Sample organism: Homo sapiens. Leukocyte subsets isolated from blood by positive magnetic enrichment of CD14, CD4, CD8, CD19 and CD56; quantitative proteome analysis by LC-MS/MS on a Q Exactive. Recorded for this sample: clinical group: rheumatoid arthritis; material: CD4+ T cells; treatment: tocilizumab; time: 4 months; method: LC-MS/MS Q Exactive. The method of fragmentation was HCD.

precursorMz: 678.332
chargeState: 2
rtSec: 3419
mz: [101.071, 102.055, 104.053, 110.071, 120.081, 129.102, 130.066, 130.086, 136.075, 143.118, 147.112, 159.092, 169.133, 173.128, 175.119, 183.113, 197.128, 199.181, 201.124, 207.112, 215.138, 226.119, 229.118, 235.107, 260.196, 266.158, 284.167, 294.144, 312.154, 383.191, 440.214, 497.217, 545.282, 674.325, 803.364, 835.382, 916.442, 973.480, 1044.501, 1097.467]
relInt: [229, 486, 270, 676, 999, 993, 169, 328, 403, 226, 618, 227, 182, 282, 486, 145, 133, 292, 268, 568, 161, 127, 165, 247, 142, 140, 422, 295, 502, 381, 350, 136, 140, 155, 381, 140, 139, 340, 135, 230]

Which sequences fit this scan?
- (pyro)-QSIAGLEENFHK, 0.99

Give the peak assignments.
y1 = 147.11, y2 = 284.17, y4 = 545.28, y5 = 674.33, y6 = 803.36, y7 = 916.44, y8 = 973.48, y9 = 1044.50, b3 = 312.15, b4 = 383.19, b5 = 440.21, y1-H2O = 129.10, y1-NH3 = 130.09, y2-H2O = 266.16, b3-H2O = 294.14, int SI-CO = 173.13, int SI-H2O = 183.11, int SI = 201.12, imm. Q = 101.07, imm. E = 102.06, imm. H = 110.07, imm. F = 120.08

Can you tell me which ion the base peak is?
m/z 120.081 is labelled imm. F, which refers to the immonium ion of phenylalanine.

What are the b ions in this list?
b3, b4 and b5.

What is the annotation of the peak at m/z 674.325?
m/z: 674.325 | Ion: y5 | Description: the last 5 residues (ENFHK), charge 1+